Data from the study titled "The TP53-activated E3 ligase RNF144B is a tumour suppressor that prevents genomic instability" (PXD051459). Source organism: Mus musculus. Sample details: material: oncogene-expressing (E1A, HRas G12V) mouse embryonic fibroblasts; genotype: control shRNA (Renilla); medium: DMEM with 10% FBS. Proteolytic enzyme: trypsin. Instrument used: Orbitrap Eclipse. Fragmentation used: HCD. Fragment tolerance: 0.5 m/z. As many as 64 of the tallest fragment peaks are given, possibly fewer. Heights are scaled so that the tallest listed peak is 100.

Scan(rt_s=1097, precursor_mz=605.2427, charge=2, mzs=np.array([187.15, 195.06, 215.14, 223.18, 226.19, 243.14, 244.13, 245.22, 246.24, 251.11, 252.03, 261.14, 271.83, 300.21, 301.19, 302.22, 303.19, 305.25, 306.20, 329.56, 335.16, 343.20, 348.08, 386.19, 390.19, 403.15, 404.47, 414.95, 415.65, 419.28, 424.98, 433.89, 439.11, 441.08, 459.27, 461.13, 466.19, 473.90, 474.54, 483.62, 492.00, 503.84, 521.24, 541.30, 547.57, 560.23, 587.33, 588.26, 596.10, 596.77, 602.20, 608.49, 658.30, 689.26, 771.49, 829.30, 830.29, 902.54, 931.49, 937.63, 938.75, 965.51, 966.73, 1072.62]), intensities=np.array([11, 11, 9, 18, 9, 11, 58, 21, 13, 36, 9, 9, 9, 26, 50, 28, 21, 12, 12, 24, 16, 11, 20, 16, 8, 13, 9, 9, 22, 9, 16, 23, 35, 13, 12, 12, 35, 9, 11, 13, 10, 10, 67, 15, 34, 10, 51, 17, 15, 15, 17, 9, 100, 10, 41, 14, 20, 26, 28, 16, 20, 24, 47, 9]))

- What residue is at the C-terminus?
  R, that is, arginine.

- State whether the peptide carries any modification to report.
  Yes, list carbamidomethylation on C3 and carbamidomethylation on C8.

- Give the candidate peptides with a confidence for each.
  DYC(cam)IHGEC(cam)R, 99%

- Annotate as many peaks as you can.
  - 335.16: y2
- 521.24: y4
- 658.30: y5
- 771.49: y6
- 386.19: y6(2+)
- 931.49: y7
- 466.19: y7(2+)
- 547.57: y8(2+)
- 439.11: b3
- 689.26: b5
- 261.14: b2-H2O
- 251.11: a2

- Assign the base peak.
  m/z 658.30: y5, the last 5 residues (HGECR), charge 1+.

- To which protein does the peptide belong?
  Proheparin-binding EGF-like growth factor (Hbegf, Q06186), residues 114 to 122.